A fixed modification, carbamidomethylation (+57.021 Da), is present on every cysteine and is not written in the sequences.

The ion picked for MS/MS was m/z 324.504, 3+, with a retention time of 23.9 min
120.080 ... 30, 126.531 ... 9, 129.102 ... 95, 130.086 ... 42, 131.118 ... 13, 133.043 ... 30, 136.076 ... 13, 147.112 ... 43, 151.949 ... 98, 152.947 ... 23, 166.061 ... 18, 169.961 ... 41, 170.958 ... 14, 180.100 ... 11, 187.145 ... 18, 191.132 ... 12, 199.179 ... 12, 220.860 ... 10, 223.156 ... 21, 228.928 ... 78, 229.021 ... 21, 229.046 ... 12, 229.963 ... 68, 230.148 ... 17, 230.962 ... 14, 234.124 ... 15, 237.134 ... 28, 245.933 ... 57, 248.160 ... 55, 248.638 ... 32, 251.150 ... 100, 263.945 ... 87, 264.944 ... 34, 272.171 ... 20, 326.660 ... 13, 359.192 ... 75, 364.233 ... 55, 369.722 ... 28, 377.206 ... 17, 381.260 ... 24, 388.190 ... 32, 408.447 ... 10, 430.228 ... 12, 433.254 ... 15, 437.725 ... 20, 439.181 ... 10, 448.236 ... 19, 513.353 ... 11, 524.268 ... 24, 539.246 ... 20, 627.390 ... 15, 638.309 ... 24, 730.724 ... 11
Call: LHLCAETK (99%)
Modified residues: only the fixed ones
Molecular formula: C41H70N12O13S
Calculated mass: 970.4906 Da
Taxon: Homo sapiens
Explained peaks: 129.102: y1-H2O+, 130.086: y1-NH3+, 133.043: imm(C(cam)), 147.112: y1+, 180.100: y3-H2O++, 223.156: a2+, 230.148: y2-H2O+, 248.160: y2+, 251.150: b2+, 359.192: y3-H2O+, 364.233: b3+, 377.206: y3+, 430.228: y4-H2O+, 448.236: y4+, 524.268: b4+

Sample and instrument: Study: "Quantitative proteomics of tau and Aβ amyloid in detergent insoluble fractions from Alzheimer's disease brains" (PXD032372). The biological material was derived from Homo sapiens. Conditions of this sample: material: frontal cortex; clinical group: Alzheimer's disease. The protease here was trypsin. Spectra were recorded on Orbitrap Eclipse using HCD fragmentation.